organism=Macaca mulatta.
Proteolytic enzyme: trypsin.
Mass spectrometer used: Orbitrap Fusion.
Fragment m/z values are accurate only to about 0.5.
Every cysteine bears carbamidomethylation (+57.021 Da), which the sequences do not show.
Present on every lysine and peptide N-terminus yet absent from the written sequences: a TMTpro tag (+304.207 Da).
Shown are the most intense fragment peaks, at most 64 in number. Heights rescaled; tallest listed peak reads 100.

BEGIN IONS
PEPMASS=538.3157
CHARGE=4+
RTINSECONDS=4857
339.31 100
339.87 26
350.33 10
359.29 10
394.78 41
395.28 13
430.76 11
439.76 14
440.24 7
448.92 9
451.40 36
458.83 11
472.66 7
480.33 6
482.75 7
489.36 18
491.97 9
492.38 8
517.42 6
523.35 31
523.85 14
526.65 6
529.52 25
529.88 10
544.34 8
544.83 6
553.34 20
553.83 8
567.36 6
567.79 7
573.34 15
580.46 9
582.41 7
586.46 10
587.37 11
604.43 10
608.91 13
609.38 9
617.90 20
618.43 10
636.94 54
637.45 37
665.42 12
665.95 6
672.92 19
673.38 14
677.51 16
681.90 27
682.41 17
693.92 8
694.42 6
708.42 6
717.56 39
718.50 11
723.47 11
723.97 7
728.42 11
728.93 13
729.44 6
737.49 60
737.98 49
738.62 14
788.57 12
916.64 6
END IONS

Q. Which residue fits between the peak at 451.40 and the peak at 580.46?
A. The distance between the peaks is 129.06, which fits the residue mass of glutamate (E), 129.04.

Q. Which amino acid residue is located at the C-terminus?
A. It is lysine (K).

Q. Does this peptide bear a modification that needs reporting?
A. Nope.

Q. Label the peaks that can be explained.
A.
- y_3^2+, 339.31
- y_1, 451.40
- y_7^2+ or a_2, 489.36
- b_2, 517.42
- b_7^2+, 523.35
- y_8^2+, 553.34
- y_2, 580.46
- b_3-18, 586.46
- b_8^2+, 587.37
- b_3, 604.43
- y_9^2+, 617.90
- b_9^2+, 636.94
- b_10^2+, 665.42
- y_3, 677.51
- y_10^2+, 681.90
- b_11^2+, 693.92
- b_4 or y_11^2+, 717.56
- b_12^2+, 737.49
- b_5, 788.57
- b_6, 916.64

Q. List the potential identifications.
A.
1) VLSLAQEQVGGSPEK (99%)

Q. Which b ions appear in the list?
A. b2, b3, b5, b6, b7, b8, b9, b10, b11 and b12.

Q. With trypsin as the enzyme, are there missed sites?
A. None present.

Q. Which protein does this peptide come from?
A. Complement C4-B preproprotein (C4B, H9YW54), residues 1085 to 1099; it is shared, with other genes numbering 4.